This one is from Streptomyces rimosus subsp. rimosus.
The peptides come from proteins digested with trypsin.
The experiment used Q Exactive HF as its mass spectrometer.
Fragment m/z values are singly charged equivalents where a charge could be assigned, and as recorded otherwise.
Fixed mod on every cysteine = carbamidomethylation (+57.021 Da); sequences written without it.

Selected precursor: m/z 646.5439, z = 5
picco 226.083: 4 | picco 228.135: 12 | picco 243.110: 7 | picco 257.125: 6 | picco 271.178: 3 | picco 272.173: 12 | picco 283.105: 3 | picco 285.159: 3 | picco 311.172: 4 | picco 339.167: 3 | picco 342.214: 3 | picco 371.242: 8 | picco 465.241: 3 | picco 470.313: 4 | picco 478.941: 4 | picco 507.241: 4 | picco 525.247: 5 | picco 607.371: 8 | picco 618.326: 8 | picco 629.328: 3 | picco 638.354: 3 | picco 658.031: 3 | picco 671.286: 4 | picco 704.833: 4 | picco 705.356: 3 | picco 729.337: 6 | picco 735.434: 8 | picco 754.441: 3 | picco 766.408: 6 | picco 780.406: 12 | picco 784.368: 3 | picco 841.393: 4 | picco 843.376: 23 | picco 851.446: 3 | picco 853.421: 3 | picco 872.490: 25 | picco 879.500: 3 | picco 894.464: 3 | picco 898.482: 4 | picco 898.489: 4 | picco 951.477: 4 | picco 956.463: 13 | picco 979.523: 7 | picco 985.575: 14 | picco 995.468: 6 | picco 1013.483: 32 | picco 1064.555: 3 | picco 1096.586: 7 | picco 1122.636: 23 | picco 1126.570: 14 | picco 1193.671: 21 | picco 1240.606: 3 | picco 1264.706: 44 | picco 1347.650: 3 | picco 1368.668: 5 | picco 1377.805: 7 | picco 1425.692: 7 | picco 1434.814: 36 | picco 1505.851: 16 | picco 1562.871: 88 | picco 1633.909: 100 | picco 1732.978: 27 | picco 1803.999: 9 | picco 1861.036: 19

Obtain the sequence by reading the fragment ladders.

Precursor m/z 646.5439 at 5+ works out to 3227.683 Da neutral mass.

y-ion series, C-terminus onward, starting at 19.018 (water plus a proton):
y2 272.173: +253.155 = perhaps P + R (order unknown)
y3 371.242: +99.069 = V
y4 470.313: +99.071 = V
y5 607.371: +137.058 = H
y6 735.434: +128.063 = Q
y7 872.490: +137.056 = H
y8 985.575: +113.085 = L/I
y9 1122.636: +137.061 = H
y10 1193.671: +71.035 = A
y11 1264.706: +71.035 = A
y13 1434.814: +170.108 = perhaps A + V, or G + L/I (order unknown)
y14 1505.851: +71.037 = A
y15 1562.871: +57.020 = G
y16 1633.909: +71.038 = A
y17 1732.978: +99.069 = V
y? 1861.036: +128.058 = perhaps Q, or A + G (order unknown)
Last y ion to whole peptide (MH+): 1367.65 = an unread stretch

b series read N-terminus first; origin at a proton (1.007):
b? 525.247: +524.240 = an unread stretch
b? 729.337: +204.090 = perhaps F + G (order unknown)
b? 843.376: +114.039 = N
b? 956.463: +113.087 = L/I
b? 1013.483: +57.020 = G
b? 1126.570: +113.087 = L/I
b? 1240.606: +114.036 = N
b? 1368.668: +128.062 = Q
b? 1425.692: +57.024 = G

From b 1425.692, y 1732.978 and the neutral mass: 71.03 = A

The steps fix <gap 524.240><gap 204.090>NLGLNQGAVAGA<gap 170.108>AAHLHQHVV<gap 253.155>, where a mass stands for residues that they leave open. Leu and Ile weigh the same, so both are written L.

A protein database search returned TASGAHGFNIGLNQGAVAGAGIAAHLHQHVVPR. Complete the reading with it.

- TASGAH: calculated 524.234, observed 524.240
- GF: calculated 204.090, observed 204.090
- GI: calculated 170.106, observed 170.108
- PR: calculated 253.154, observed 253.155
The peptide's calculated mass is 3227.681 Da.

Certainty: 0.99
Matched peaks: 1633.909: y16 | 1562.871: y15 | 1264.706: y11 | 1434.814: y13 | 1013.483: b11 | 1732.978: y17 | 872.490: y7 | 843.376: b9 | 1122.636: y9 | 1193.671: y10 | 1861.036: y19 | 1505.851: y14 | 985.575: y8 | 1126.570: b12 | 956.463: b10 | 272.173: y2 | 228.135: internal NI | 607.371: y5 | 735.434: y6 | 371.242: y3 | 1425.692: b15 | 243.110: internal NQ | 995.468: b11-H2O | 257.125: internal QGA | 729.337: b8 | 1368.668: b14 | 525.247: b6 | 470.313: y4 | 507.241: b11 2+ | 704.833: b15-NH3 2+ | 478.941: y13 3+ | 853.421: b19-H2O 2+ | 285.159: internal NIG | 1240.606: b13